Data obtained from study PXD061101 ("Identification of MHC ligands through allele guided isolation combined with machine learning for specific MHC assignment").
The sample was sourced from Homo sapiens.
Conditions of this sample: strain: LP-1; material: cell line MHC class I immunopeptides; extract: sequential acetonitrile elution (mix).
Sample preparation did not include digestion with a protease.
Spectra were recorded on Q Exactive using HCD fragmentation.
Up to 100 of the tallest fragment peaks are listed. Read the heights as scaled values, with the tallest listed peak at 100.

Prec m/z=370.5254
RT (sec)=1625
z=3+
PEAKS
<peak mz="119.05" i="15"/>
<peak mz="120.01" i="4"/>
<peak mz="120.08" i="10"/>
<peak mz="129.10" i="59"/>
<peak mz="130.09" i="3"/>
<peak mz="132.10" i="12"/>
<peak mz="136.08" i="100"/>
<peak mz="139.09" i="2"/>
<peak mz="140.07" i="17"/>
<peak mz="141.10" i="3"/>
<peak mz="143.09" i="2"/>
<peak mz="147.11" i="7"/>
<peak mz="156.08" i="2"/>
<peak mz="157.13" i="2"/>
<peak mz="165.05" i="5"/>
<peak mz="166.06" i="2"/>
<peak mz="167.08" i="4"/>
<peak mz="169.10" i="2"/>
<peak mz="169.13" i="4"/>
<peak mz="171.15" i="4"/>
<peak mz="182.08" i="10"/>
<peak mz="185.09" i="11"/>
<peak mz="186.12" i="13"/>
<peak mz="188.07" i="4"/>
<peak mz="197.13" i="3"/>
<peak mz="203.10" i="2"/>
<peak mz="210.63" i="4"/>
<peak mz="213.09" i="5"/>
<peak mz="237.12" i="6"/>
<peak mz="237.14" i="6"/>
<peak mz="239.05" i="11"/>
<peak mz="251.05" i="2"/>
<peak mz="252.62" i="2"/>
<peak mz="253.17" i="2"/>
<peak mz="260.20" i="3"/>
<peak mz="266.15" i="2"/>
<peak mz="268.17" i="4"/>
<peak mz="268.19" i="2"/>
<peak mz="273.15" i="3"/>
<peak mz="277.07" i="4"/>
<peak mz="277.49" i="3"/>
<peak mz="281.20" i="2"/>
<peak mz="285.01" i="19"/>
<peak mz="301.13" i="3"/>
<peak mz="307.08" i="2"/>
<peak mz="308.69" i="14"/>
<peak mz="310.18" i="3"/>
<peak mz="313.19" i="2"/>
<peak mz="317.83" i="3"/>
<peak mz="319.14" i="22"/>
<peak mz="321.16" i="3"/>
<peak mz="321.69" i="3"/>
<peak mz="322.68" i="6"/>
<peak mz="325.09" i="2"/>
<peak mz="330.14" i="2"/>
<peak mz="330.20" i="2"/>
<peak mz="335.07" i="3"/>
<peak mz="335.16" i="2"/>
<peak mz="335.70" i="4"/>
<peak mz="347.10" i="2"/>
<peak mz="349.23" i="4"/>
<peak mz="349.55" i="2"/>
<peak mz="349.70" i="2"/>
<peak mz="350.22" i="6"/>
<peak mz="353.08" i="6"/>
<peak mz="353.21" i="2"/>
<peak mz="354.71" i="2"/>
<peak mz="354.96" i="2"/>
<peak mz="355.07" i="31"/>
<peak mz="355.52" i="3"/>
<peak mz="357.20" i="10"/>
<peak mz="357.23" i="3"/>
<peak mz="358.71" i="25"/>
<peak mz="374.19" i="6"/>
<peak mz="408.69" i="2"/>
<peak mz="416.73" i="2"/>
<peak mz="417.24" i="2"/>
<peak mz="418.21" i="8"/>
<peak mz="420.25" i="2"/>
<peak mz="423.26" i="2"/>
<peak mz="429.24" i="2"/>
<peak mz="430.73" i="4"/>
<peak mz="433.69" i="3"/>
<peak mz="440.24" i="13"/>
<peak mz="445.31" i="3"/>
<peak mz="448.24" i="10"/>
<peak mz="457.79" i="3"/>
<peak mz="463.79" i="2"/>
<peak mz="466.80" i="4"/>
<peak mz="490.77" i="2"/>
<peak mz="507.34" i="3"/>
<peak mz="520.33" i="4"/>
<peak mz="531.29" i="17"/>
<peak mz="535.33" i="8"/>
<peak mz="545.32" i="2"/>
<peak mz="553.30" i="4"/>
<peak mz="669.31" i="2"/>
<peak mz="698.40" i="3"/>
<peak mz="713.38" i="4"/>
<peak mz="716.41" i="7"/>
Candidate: ETYGKIVHY (0.99)
Mods: none
Chemical formula: C52H76N12O15
Matched intensity: 33%
Cleavages seen: 8 of 8
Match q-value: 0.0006
Protein match: Myotonin-protein kinase (DMPK, Q09013)
Position in protein: 285-293
Organism: Homo sapiens
Order not shown by the fragments: none
Peak identities: imm. Y 136.08; y1 182.08; a2 203.10; b2-H2O 213.09; y4^2+ 266.15; y2-H2O 301.13; y2 319.14; y5-NH3^2+ 321.69; y5^2+ 330.20; IVH internal 350.22; y6^2+ 358.71; y3 418.21; y7^2+ 440.24; y8^2+ 490.77; y4 531.29; y6 716.41